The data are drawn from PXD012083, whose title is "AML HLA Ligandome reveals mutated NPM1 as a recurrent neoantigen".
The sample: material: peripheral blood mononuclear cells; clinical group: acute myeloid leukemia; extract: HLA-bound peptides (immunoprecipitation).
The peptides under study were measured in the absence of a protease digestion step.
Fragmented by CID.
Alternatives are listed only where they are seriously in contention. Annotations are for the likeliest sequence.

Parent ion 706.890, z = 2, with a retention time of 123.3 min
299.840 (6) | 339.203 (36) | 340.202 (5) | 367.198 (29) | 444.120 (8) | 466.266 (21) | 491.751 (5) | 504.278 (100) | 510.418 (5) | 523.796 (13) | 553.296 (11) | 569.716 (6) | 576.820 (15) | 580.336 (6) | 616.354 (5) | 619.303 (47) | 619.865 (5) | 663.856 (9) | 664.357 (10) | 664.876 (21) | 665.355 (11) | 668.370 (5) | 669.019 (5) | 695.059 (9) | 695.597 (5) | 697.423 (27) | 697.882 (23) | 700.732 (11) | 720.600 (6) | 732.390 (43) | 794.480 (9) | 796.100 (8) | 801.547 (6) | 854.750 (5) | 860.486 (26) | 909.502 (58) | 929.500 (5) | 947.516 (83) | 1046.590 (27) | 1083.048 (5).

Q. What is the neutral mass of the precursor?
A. From (m/z − 1.00728) × 2 we get 1411.765 Da.

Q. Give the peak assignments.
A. 504.278 (y(4)), 619.303 (y(5) +D), 732.390 (y(6) +I), 860.486 (y(7) +K), 947.516 (y(8) +S), 1046.590 (y(9) +V), 523.796 (y(9)^2), 580.336 (y(10)^2 +I), 367.198 (b(4)), 466.266 (b(5) +V), 553.296 (b(6) +S), 794.480 (b(8) +KI), 909.502 (b(9) +D), 576.820 (b(11)^2 +SR), 929.500 (y(8)-H2O), 664.357 (b(7)-NH3), 339.203 (a(4)), 697.882 (p-H2O^2)

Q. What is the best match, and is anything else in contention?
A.
- [Gln->pyro-Glu]-QAAIVSKIDSRLE (confidence 99%)

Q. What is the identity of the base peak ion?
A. What appears at m/z 504.278 is y(4), namely the last 4 residues (SRLE), charge 1+.

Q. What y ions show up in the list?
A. y4, y5, y6, y7, y8, y9 and y10.

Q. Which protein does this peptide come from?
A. Caldesmon (CALD1, Q05682), residues 668 to 680.